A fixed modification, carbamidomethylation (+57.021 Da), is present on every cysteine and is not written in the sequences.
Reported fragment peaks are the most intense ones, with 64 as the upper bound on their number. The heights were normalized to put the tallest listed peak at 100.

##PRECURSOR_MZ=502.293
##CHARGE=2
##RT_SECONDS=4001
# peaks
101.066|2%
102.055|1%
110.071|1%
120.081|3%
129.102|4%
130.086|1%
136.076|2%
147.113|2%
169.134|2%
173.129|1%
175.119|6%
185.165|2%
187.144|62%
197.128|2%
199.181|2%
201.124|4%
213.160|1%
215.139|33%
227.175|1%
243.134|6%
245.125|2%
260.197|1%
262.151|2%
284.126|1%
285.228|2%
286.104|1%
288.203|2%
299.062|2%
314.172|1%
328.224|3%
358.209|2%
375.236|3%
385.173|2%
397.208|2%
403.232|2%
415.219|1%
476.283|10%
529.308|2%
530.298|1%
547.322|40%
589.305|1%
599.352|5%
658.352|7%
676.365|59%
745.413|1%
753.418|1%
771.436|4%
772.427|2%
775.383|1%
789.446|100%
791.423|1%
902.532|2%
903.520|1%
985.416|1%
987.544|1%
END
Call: TLLEATLSR
Assignment confidence: 99%
Mods: none; Chemical formula: C43H78N12O15; Share of listed intensity explained: 88%; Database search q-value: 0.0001; Source protein: Uncharacterized protein (g.40604, A0A1B6EW10); Stretches of unproven order: none
Ion assignments: 102.055 -> imm E, 173.129 -> int. LS-CO, 175.119 -> y1+, 187.144 -> a2+, 197.128 -> b2-H2O+, 199.181 -> int. LL-CO, 201.124 -> int. LS, 215.139 -> b2+, 227.175 -> int. LL, 243.134 -> int. LE, 245.125 -> y2-NH3+, 262.151 -> y2+, 314.172 -> int. LEA, 328.224 -> b3+, 358.209 -> y3-NH3+, 375.236 -> y3+, 415.219 -> int. LEAT, 476.283 -> y4+, 529.308 -> y5-H2O+, 530.298 -> y5-NH3+, 547.322 -> y5+, 658.352 -> y6-H2O+, 676.365 -> y6+, 771.436 -> y7-H2O+, 772.427 -> y7-NH3+, 789.446 -> y7+, 902.532 -> y8+

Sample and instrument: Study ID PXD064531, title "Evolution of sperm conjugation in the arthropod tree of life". Sample conditions: organism: Cuerna striata; material: spermatostyles (pooled from several males); extract: SDS-PAGE gel slice, in-gel tryptic digest; fraction: gel slice 2. Digestion of the proteins employed trypsin. Instrument | Orbitrap Fusion Lumos.